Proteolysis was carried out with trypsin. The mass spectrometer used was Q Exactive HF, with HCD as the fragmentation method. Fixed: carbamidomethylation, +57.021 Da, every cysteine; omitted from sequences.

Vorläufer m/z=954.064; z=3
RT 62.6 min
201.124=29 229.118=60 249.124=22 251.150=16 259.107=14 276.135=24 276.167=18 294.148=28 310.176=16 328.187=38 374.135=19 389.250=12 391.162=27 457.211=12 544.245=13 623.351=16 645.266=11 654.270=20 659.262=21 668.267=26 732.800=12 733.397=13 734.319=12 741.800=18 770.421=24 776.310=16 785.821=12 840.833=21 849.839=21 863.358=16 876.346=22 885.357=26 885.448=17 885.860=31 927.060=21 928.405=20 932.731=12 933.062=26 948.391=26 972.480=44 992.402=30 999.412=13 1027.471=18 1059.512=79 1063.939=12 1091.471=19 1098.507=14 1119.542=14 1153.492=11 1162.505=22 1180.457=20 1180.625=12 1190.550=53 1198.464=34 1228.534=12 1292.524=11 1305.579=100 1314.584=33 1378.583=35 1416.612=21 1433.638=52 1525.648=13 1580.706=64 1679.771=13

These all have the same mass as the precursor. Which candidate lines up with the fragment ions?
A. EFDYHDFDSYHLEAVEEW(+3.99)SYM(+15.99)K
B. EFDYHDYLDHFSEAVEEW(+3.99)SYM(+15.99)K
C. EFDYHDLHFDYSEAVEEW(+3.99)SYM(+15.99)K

Choice B (EFDYHDYLDHFSEAVEEW(+3.99)SYM(+15.99)K).

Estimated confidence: 90%
Peak identities:
1378.583 → y11
1198.464 → b9
1314.584 → y11-CH4SO
885.860 → b14^2 iso1
992.402 → y7
294.148 → y2
668.267 → b10^2
933.062 → parent-CH4SO^3 iso1
885.357 → b14^2
948.391 → parent-NH3^3
276.135 → y2-H2O
249.124 → a2
876.346 → b14-H2O^2
1162.505 → y9
840.833 → b13-H2O^2
849.839 → b13^2
659.262 → b10-H2O^2
928.405 → y7-CH4SO
1180.457 → b9-H2O
374.135 → b3-H2O
1091.471 → y8
741.800 → b11^2
1027.471 → y8-CH4SO
863.358 → y6
776.310 → b12-H2O^2
1098.507 → y9-CH4SO
259.107 → b2-H2O
1525.648 → y12
544.245 → y4
999.412 → b16^2
457.211 → y3
734.319 → y5
932.731 → parent-CH4SO^3
732.800 → b11-H2O^2
1063.939 → b17^2
1153.492 → y18^2
1292.524 → y20^2